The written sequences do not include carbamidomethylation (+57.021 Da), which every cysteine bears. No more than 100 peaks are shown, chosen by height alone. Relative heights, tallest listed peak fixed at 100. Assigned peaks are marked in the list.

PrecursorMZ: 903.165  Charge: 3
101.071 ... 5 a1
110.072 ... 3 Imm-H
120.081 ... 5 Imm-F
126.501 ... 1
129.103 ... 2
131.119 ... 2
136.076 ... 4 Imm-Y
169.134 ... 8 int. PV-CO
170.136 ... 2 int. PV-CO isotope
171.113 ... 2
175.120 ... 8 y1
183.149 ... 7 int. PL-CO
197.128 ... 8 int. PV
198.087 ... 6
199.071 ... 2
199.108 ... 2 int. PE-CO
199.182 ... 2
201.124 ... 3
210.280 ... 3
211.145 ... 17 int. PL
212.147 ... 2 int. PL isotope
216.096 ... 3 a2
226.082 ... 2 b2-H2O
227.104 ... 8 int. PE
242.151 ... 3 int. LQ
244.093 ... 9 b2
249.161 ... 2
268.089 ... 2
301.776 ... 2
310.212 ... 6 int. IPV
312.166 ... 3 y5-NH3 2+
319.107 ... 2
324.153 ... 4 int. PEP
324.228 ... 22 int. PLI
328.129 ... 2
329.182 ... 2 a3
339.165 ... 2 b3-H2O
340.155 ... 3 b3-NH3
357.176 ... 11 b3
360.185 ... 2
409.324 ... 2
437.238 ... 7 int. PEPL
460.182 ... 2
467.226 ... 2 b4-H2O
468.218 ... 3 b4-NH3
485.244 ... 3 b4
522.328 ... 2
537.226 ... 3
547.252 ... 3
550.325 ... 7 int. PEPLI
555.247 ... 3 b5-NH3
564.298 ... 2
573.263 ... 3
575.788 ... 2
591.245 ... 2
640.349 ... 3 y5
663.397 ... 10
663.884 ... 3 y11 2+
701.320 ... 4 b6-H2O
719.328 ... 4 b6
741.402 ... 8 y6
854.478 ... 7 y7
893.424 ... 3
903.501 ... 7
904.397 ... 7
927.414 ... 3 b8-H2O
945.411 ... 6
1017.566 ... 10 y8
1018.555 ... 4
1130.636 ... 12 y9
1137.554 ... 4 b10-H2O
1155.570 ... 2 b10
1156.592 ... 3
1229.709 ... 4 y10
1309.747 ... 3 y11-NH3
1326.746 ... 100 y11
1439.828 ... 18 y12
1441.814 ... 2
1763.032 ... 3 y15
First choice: QDLQSFPEPLIIPVLYLTNLTHR
Confidence: 0.99
Close rivals: none
Chemical formula: C126H199N31O35 | Source protein: Bromodomain adjacent to zinc finger domain protein 1A (Baz1a, F1M4U9) | Protein positions: 76-98 | Taxon: Rattus norvegicus | Precursor neutral mass: 2706.473 Da | Order not shown by the fragments: Q1-D2, S5-F6, P7-E8, P9-L10, N19-H22

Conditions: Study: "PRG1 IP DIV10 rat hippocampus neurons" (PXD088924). The sample under study is from Rattus norvegicus. The protease here was trypsin. Acquisition was done on Q Exactive HF-X. Peaks come from MaxQuant's processed lists, in which most multiply charged fragments are given as 1+.